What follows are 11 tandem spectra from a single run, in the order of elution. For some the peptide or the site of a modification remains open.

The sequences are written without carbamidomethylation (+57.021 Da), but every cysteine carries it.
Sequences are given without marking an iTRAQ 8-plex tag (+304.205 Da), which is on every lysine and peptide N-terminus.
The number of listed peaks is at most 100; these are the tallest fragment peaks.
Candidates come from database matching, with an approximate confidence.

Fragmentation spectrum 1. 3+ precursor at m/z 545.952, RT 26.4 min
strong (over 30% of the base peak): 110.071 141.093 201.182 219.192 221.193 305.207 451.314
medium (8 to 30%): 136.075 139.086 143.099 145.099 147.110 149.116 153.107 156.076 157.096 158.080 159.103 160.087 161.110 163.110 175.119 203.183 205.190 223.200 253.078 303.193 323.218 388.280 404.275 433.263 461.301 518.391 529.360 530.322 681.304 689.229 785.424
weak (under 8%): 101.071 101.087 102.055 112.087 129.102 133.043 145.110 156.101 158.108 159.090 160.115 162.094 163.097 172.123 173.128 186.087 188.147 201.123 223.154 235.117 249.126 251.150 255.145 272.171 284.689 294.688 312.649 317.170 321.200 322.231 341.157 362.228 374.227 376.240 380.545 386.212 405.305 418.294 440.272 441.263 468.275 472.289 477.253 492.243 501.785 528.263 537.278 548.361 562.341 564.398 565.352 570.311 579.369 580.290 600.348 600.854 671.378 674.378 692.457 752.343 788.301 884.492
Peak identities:
mz,ion
175.119,y1 +R
272.171,y2 +P
472.289,y4 +SL
600.348,y5 +Q
671.378,y6 +A
785.424,y7 +N
884.492,y8 +V
580.290,y11 2+ +M(+15.99)GA
362.228,b1 +G
477.253,b2 +D
752.343,b5 +M(+15.99)GA
255.145,y2-NH3
101.071,Imm-Q
112.087,Imm-R-NH3
Possible sequences:
* GDM(+15.99)GAVNAQSLPR	good, 90%
Mods: oxidation on M3
Share of listed intensity explained: 10%

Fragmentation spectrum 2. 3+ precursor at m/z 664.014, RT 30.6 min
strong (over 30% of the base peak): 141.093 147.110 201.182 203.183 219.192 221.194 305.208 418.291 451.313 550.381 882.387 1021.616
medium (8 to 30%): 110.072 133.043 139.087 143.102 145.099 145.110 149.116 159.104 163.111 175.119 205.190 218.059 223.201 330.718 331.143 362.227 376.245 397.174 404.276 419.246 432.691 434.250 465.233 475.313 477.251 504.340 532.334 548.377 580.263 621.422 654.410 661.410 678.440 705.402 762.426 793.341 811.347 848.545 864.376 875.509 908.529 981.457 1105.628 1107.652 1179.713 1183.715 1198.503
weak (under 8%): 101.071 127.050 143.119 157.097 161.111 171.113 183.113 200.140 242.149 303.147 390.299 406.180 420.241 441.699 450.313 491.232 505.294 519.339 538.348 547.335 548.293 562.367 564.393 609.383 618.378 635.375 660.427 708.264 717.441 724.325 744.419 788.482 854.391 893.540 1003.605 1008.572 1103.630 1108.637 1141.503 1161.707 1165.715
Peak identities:
mz,ion
451.313,y1 +K
550.381,y2 +V
678.440,y3 +Q
848.545,y5 +GI
1008.572,y6 +C
1107.652,y7 +V
465.233,b1 +C
580.263,b2 +D
724.325,b4 +SG
811.347,b5 +S
882.387,b6 +A
981.457,b7 +V
1141.503,b8 +C
1198.503,b9 +G
660.427,y3-H2O
661.410,y3-NH3
793.341,b5-H2O
864.376,b6-H2O
854.391,a6
331.143,int(AVC)
101.071,Imm-Q
133.043,Imm-C(cam)
305.208,tag ion
Possible sequences:
* CDSGSAVCGIQVK as its M+1 isotope	firm, 99%
Mods: only the fixed ones
Share of listed intensity explained: 31%
Source protein: Uncharacterized protein (C7M84_007383, A0A3R7QPS5)

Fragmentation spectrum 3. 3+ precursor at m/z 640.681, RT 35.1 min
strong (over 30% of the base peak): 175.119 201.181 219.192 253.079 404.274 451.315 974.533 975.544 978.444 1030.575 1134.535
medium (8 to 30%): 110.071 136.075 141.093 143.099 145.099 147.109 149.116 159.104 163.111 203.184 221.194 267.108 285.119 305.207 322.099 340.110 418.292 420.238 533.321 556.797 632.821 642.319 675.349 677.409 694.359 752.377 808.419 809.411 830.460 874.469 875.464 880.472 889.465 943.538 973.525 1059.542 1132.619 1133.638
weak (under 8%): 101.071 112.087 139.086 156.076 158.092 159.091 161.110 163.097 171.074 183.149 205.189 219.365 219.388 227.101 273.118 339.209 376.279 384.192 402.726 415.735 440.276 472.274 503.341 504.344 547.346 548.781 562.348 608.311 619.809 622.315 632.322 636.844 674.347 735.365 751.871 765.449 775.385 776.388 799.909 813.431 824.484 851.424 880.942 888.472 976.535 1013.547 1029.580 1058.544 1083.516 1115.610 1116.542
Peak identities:
mz,ion
451.315,y1 +K
677.409,y3 +PE
339.209,y3 2+
824.484,y4 +F
636.844,y7 2+ +RYE
694.359,y8 2+ +D
751.871,y9 2+ +N(+0.98)
418.292,b1 +I
533.321,b2 +N(+0.98)
402.726,b4 2+ +DR
548.781,b6 2+ +YE
622.315,b7 2+ +F
735.365,b9 2+ +PE
562.348,y2-H2O
112.087,Imm-R-NH3
136.075,Imm-Y
752.377,y9 2+ 13C
Possible sequences:
* IN(+0.98)DRYEFPEK	fair, 75%

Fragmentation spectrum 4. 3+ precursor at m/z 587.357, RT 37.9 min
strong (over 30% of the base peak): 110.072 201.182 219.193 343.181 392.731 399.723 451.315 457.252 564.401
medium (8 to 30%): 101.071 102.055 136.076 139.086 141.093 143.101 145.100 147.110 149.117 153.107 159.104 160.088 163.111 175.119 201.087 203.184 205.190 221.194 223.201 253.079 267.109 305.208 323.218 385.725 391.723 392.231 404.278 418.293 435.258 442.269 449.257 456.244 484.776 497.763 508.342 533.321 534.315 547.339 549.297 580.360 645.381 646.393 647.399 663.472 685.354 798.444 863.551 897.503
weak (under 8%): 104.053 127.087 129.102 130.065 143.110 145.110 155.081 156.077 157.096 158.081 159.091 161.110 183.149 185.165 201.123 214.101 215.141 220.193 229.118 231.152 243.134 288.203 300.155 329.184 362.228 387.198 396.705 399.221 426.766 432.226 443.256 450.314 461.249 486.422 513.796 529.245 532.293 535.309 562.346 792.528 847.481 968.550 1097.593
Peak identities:
mz,ion
451.315,y1 +K
564.401,y2 +L
863.551,y5 +ALN(+0.98)
685.354,b3 +QHN(+0.98)
343.181,b3 2+
798.444,b4 +L
399.723,b4 2+
897.503,b5 +V
449.257,b5 2+
968.550,b6 +A
484.776,b6 2+
300.155,int(ALN(+0.98))
399.221,int(N(+0.98)LVA)
101.071,Imm-Q
110.072,Imm-H
Possible sequences:
* QHN(+0.98)LVALN(+0.98)LK	fair, 80%
* Q(+0.98)HNLVALN(+0.98)LK	speculative, 15%
The peaks do not settle the modification site.
Source protein: Chorion peroxidase (C7M84_023985, A0A3R7Q4P0)

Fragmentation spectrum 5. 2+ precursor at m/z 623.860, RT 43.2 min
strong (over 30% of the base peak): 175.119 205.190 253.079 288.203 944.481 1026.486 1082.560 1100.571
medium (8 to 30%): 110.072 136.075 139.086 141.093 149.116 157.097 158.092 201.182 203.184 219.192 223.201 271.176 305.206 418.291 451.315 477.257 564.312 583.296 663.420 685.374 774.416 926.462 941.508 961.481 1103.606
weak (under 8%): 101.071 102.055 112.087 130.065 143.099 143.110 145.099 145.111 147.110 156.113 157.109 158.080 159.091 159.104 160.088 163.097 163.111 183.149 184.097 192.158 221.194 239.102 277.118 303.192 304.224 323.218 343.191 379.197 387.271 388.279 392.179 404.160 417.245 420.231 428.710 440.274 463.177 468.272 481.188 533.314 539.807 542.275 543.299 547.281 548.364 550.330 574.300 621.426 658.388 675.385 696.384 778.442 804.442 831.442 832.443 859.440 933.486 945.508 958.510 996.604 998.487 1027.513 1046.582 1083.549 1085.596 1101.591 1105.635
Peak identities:
mz,ion
175.119,y1 +R
288.203,y2 +L
387.271,y3 +V
550.330,y4 +Y
663.420,y5 +I
778.442,y6 +D
468.272,b1 +Y
583.296,b2 +D
696.384,b3 +I
859.440,b4 +Y
958.510,b5 +V
157.109,y1-H2O
158.092,y1-NH3
271.176,y2-NH3
533.314,y4-NH3
440.274,a1
392.179,int(DIY)
112.087,Imm-R-NH3
136.075,Imm-Y
Possible sequences:
* YDIYVLR as its M+1 isotope	firm, 99%
Mods: only the fixed ones
Share of listed intensity explained: 22%

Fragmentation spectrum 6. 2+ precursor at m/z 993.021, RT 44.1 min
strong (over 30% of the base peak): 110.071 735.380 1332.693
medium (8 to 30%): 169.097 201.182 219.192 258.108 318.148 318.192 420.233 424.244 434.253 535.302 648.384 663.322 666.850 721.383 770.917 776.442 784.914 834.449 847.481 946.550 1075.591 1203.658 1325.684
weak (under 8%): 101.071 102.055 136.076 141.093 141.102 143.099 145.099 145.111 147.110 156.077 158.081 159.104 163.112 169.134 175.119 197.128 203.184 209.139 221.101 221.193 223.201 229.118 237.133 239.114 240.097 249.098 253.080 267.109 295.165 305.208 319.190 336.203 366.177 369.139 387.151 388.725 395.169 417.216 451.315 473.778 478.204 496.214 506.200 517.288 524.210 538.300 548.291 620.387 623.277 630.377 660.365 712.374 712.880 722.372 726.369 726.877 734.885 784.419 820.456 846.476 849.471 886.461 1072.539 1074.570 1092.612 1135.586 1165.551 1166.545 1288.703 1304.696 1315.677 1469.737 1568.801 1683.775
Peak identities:
mz,ion
318.148,y3 +PAM
417.216,y4 +V
434.253,b1 +E
535.302,b2 +T
648.384,b3 +I
776.442,b4 +Q
847.481,b5 +A
946.550,b6 +V
1075.591,b7 +E
1203.658,b8 +Q
1332.693,b9 +E
735.380,b10 2+ +H
784.914,b11 2+ +V
834.449,b12 2+ +V
517.288,b2-H2O
630.377,b3-H2O
1315.677,b9-NH3
726.369,b10-H2O 2+
620.387,a3
1304.696,a9
141.102,int(PA-CO)
169.097,int(PA)
169.134,int(VP-CO)
197.128,int(VP)
209.139,int(HV-CO)
229.118,int(VE)
237.133,int(HV)
239.114,int(EH-CO)
240.097,int(EQ-H2O)
249.098,int(EH-H2O)
258.108,int(EQ)
267.109,int(EH)
336.203,int(HVV)
366.177,int(EHV)
369.139,int(EQE-H2O)
387.151,int(EQE)
395.169,int(QEH)
524.210,int(EQEH)
101.071,Imm-Q
102.055,Imm-E
110.071,Imm-H
726.877,b10-H2O 2+ 13C
Possible sequences:
* ETIQAVEQEHVVPAM	firm, 99%
Mods: only the fixed ones
Share of listed intensity explained: 65%
Source protein: aconitate hydratase (C7M84_008643, A0A3R7P1M2)

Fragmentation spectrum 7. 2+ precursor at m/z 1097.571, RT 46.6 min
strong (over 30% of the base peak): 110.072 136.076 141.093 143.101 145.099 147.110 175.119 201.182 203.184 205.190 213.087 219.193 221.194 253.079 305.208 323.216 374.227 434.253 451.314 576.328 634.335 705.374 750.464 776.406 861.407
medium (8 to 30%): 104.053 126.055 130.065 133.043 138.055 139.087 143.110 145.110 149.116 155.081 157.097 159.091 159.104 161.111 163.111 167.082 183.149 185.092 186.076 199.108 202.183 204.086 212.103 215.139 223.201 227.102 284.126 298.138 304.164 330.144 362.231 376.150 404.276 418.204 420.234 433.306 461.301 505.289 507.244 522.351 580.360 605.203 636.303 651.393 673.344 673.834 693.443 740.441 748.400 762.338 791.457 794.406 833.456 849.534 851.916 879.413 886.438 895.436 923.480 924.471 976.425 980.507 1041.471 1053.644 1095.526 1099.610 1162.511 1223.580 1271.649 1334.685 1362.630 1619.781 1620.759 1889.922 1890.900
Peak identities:
mz,ion
451.314,y1 +K
580.360,y2 +E
693.443,y3 +I
1099.610,y7
1271.649,y9 +GN(+0.98)
434.253,b1 +E
505.289,b2 +A
634.335,b3 +E
705.374,b4 +A
776.406,b5 +A
923.480,b6 +F
980.507,b7 +G
1095.526,b8 +N(+0.98)
1223.580,b10 +GA
433.306,y1-H2O
104.053,Imm-M
Possible sequences:
* EAEAAFGN(+0.98)GAMFIEK	firm, 99%
Mods: deamidation on N8
Share of listed intensity explained: 20%
Source protein: Pyruvate carboxylase (C7M84_013646, A0A3R7SN98)

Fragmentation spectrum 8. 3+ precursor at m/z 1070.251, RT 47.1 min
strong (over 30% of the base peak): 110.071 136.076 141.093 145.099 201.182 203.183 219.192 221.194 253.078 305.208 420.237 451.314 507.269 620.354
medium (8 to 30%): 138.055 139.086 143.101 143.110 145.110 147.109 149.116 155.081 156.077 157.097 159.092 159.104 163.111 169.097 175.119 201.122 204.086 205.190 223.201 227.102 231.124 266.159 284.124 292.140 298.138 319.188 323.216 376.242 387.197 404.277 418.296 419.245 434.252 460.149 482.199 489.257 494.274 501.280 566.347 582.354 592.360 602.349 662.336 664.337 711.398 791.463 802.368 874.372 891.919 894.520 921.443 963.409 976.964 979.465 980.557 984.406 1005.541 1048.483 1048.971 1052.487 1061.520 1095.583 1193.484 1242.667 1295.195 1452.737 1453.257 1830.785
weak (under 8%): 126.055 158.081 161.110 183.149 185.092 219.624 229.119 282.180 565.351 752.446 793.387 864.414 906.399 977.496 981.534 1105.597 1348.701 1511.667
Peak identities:
mz,ion
451.314,y1 +K
566.347,y2 +D
752.446,y4 +SV
980.557,y6 +EV
1095.583,y7 +N(+0.98)
1242.667,y8 +F
894.520,y10 2+ +LK
1295.195,y17 2+
420.237,b1 +D
507.269,b2 +S
620.354,b3 +L
489.257,b2-H2O
602.349,b3-H2O
592.360,a3
136.076,Imm-Y
Possible sequences:
* DSLPPYTVEDLKFN(+0.98)EVSVDK	firm, 98%
Mods: deamidation on N14
Share of listed intensity explained: 26%

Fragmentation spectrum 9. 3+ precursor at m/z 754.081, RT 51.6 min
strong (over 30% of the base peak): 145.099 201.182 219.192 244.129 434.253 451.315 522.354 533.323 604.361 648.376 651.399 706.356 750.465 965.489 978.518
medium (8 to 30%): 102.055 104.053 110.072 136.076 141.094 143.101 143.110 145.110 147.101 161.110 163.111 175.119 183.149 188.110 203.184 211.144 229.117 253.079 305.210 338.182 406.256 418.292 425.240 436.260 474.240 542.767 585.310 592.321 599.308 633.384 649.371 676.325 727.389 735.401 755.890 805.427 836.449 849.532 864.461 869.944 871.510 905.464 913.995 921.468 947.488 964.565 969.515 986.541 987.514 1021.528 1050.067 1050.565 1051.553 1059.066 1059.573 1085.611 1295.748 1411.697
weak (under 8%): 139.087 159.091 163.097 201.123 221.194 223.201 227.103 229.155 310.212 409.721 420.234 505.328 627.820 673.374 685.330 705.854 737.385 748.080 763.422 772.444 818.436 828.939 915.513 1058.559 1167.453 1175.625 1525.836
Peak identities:
mz,ion
451.315,y1 +K
522.354,y2 +A
651.399,y3 +E
750.465,y4 +V
849.532,y5 +V
986.541,y6 +D(+21.98)
1085.611,y7 +V
1295.748,y9 +PL
648.376,y9 2+
1525.836,y11 +TE
763.422,y11 2+
828.939,y12 2+ +M
864.461,y13 2+ +A
913.995,y14 2+ +V
434.253,b1 +E
533.323,b2 +V
604.361,b3 +A
735.401,b4 +M
836.449,b5 +T
965.489,b6 +E
1175.625,b8 +PL
1411.697,b10 +VD(+21.98)
633.384,y3-H2O
969.515,y6-NH3
818.436,b5-H2O
947.488,b6-H2O
406.256,a1
505.328,a2
748.080,precursor-H2O 3+
310.212,int(PLV)
102.055,Imm-E
104.053,Imm-M
305.210,tag ion
Possible sequences:
* EVAMTEPLVDVVEAK plus a sodium ion in place of a proton (+21.982 Da), site not determined	good, 90%
Source protein: type I protein arginine methyltransferase (C7M84_000925, A0A423TV72)

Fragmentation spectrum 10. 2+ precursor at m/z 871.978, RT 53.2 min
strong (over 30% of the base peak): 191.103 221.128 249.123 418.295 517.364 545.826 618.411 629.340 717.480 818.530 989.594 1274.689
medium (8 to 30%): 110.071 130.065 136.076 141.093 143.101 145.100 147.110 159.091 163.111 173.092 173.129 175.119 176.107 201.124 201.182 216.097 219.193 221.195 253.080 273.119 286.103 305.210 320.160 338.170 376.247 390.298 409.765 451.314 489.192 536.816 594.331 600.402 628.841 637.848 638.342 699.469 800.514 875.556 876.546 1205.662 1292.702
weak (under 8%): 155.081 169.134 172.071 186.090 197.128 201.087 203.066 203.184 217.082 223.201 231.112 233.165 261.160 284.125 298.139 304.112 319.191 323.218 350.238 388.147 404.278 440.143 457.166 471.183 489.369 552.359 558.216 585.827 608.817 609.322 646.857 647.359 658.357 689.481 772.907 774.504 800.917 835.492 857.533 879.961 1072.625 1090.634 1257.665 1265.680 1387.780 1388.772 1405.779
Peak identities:
mz,ion
191.103,y2 +TA
338.170,y3 +F
418.295,b1 +I
517.364,b2 +V
618.411,b3 +T
717.480,b4 +V
818.530,b5 +T
875.556,b6 +G
989.594,b7 +N
1090.634,b8 +T
1205.662,b9 +D
1292.702,b10 +S
1405.779,b11 +I
173.092,y2-H2O
320.160,y3-H2O
600.402,b3-H2O
699.469,b4-H2O
800.514,b5-H2O
857.533,b6-H2O
1072.625,b8-H2O
1274.689,b10-H2O
1387.780,b11-H2O
1388.772,b11-NH3
390.298,a1
489.369,a2
689.481,a4
172.071,int(GN)
173.129,int(VT-CO)
201.124,int(VT)
203.066,int(DS)
216.097,int(NT)
217.082,int(TD)
221.128,int(FT-CO)
231.112,int(FT-H2O)
233.165,int(IF-CO)
249.123,int(FT)
261.160,int(IF)
273.119,int(TGN)
286.103,int(TDS-H2O)
304.112,int(TDS)
388.147,int(GNTD)
305.210,tag ion
Possible sequences:
* IVTVTGNTDSIFTA	firm, 99%
Mods: only the fixed ones
Share of listed intensity explained: 59%
Source protein: Putative poly(RC)-binding protein 3 isoform X1 (C7M84_000177, A0A3R7PYJ5)

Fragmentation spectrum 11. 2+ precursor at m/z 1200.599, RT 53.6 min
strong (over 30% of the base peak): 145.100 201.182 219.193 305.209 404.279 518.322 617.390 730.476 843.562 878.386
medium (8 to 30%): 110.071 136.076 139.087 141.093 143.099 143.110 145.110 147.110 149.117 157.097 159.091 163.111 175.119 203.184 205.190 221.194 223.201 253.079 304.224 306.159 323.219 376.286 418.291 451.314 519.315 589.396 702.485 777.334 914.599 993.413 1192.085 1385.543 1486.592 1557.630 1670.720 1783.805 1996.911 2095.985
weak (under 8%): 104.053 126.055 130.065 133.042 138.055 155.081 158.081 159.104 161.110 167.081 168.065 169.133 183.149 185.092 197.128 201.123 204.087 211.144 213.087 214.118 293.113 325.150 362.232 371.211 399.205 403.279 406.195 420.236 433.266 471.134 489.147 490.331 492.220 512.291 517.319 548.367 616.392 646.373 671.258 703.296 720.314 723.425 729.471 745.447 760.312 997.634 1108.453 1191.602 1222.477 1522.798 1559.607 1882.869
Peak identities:
mz,ion
175.119,y1 +R
306.159,y2 +M
492.220,y4 +GE
720.314,y6 +PM
777.334,y7 +G
878.386,y8 +T
993.413,y9 +D
1108.453,y10 +D
1222.477,y11 +N
1385.543,y12 +Y
1486.592,y13 +T
1557.630,y14 +A
1670.720,y15 +I
1783.805,y16 +I
1882.869,y17 +V
1996.911,y18 +N
404.279,b1 +V
518.322,b2 +N
617.390,b3 +V
730.476,b4 +I
843.562,b5 +I
914.599,b6 +A
1522.798,b11
703.296,y6-NH3
760.312,y7-NH3
997.634,b7-H2O
376.286,a1
490.331,a2
589.396,a3
702.485,a4
1191.602,precursor-H2O 2+
1192.085,precursor-NH3 2+
155.081,int(GP)
214.118,int(NV)
104.053,Imm-M
136.076,Imm-Y
Possible sequences:
* VNVIIATYNDDTGPMGEMR	firm, 99%
Mods: only the fixed ones
Share of listed intensity explained: 53%

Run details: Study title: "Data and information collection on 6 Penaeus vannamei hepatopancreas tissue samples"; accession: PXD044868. Species: Penaeus vannamei. Digestion protease: trypsin. Measurements were performed with Q Exactive HF as the instrument.